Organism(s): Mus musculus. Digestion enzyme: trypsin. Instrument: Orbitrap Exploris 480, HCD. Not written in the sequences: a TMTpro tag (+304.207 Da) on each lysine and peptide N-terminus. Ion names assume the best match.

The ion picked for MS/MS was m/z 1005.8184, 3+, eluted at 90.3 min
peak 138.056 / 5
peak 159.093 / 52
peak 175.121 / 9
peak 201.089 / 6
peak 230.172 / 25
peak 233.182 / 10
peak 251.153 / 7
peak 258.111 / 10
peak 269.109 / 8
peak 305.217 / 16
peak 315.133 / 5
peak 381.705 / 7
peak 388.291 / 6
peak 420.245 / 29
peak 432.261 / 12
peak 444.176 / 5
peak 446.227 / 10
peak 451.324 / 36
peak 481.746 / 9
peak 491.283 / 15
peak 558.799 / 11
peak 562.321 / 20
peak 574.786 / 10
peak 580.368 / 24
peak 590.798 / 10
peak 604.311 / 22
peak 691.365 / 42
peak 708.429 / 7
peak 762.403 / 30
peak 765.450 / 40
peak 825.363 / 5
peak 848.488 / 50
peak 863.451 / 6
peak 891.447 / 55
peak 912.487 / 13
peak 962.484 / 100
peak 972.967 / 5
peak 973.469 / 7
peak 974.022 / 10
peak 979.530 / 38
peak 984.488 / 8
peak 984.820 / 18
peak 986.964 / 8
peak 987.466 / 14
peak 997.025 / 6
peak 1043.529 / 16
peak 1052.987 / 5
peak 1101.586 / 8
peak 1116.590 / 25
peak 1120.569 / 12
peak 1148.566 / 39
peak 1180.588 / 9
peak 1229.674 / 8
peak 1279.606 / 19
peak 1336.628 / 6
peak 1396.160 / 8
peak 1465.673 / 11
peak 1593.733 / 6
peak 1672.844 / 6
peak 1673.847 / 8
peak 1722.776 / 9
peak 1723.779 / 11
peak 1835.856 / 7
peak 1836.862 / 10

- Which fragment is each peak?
  962.484 -> b7, 891.447 -> b6, 159.093 -> imm W, 848.488 -> y5-CH4SO, 691.365 -> b4, 765.450 -> y4, 1148.566 -> b8, 979.530 -> y6-CH4SO, 451.324 -> y1, 762.403 -> b5, 420.245 -> b1, 1116.590 -> y7-CH4SO, 580.368 -> y2, 562.321 -> b3, 1279.606 -> b9, 984.820 -> precursor-CH4SO 3+ M+1, 1043.529 -> y6, 305.217 -> tag ion, 491.283 -> b2, 987.466 -> b15 2+ M+1, 912.487 -> y5, 1120.569 -> a8, 1465.673 -> b11, 1723.779 -> b13 M+1, 558.799 -> y7-CH4SO 2+, 1836.862 -> b14 M+1, 590.798 -> y7 2+, 258.111 -> internal EQ, 1180.588 -> y7, 1722.776 -> b13, 269.109 -> internal HM, 986.964 -> b15 2+, 1673.847 -> y12-CH4SO M+1, 984.488 -> precursor-CH4SO 3+, 1229.674 -> y8-CH4SO, 1835.856 -> b14, 708.429 -> y3, 251.153 -> internal LH, 1336.628 -> b10, 863.451 -> a6, 201.089 -> internal AE, 1593.733 -> b12, 1672.844 -> y12-CH4SO, 444.176 -> internal GEQE, 315.133 -> internal GEQ

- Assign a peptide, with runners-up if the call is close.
  DAAEAEAWMGEQELHMM(ox)GQEK 0.98

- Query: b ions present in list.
  b1, b2, b3, b4, b5, b6, b7, b8, b9, b10, b11, b12, b13, b14 and b15.

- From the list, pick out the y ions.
  y1, y2, y3, y4, y5, y6 and y7.